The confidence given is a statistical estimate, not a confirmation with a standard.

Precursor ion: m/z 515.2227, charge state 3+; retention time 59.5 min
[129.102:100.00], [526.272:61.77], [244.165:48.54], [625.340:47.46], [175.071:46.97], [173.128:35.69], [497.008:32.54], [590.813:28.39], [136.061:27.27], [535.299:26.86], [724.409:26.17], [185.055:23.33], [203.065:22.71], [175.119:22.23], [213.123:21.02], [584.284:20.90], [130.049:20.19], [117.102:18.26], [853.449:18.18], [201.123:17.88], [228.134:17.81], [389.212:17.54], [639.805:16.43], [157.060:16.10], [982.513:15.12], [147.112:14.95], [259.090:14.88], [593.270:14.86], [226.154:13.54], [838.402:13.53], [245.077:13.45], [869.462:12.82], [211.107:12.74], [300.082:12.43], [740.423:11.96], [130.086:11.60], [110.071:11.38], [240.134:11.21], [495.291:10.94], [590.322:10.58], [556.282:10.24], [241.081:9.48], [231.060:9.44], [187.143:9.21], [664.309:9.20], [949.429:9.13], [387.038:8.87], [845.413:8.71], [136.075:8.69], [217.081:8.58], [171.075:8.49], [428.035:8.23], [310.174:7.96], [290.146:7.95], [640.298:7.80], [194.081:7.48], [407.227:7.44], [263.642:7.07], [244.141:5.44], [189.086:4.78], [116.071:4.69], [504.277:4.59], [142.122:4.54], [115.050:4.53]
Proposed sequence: DSDDEEEVVHVDR
How sure: 99%
Also possible: none
Modifications: none | Cleavages seen: 8 of 12 | Stretches of unproven order: D1-S2, D3-E6
Labelled peaks: y1 175.119, y2 290.146, y3 389.212, y4 526.272, y4++ 263.642, y5 625.340, y6 724.409, y7 853.449, b2 203.065, b2-H2O 185.055, b3-H2O 300.082, a2 175.071, Imm-H 110.071

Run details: The study's record names Macaca mulatta and Rattus norvegicus. The sample: material: dorsolateral prefrontal cortex; time: 28.6 years of age; age group: aged; extract: heat-stable fraction, TiO2 phosphopeptide enrichment. Enzyme used for proteolysis: trypsin. Acquisition was done on Q Exactive.